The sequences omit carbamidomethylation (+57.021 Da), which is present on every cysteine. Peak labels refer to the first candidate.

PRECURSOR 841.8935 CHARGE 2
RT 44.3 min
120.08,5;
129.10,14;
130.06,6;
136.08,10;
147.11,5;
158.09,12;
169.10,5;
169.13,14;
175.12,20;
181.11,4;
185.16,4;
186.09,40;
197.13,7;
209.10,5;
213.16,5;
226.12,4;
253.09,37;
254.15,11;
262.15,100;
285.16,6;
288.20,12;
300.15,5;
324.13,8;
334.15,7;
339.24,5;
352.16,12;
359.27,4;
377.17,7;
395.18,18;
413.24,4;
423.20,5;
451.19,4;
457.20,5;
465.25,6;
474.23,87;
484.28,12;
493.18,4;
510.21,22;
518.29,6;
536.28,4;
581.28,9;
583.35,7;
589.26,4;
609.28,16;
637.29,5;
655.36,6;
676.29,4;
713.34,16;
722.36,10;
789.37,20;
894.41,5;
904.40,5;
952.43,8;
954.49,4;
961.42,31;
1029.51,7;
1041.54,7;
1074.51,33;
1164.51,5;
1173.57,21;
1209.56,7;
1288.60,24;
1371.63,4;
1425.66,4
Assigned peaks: 158.09 is y1-NH3+, 175.12 is y1+, 181.11 is internal-AH-CO, 185.16 is internal-VL-CO, 209.10 is internal-AH, 213.16 is internal-VL, 253.09 is internal-HD, 262.15 is y2+, 324.13 is internal-AHD, 352.16 is internal-HDV, 377.17 is y3+, 395.18 is b3+, 423.20 is internal-AHDV, 457.20 is y4-NH3+, 465.25 is internal-HDVL, 474.23 is y4+, 510.21 is b4+, 581.28 is a5+, 589.26 is y5+, 609.28 is b5+, 676.29 is y6+, 713.34 is y13++, 722.36 is b6+, 789.37 is y7+, 894.41 is b8+, 904.40 is y8+, 961.42 is y9+, 1074.51 is y10+, 1173.57 is y11+, 1209.56 is b11+, 1288.60 is y12+, 1425.66 is y13+
Leading candidate: WAHDVLGDLSDPDSR
Chance of being right: 0.99
Runners-up: none
Theoretical neutral mass: 1681.7696 Da; Error: +1.7 ppm; Explained intensity: 70%; Bonds covered: 13 of 14; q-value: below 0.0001; Neutral mass: 1681.772 Da; Residues the ladder does not order: W1-A2

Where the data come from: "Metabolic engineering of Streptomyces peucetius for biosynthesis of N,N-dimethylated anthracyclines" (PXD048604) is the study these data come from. Sampled organism(s): Streptomyces peucetius subsp. caesius. The sample was digested using trypsin. Instrument: Q Exactive HF; fragmentation: HCD.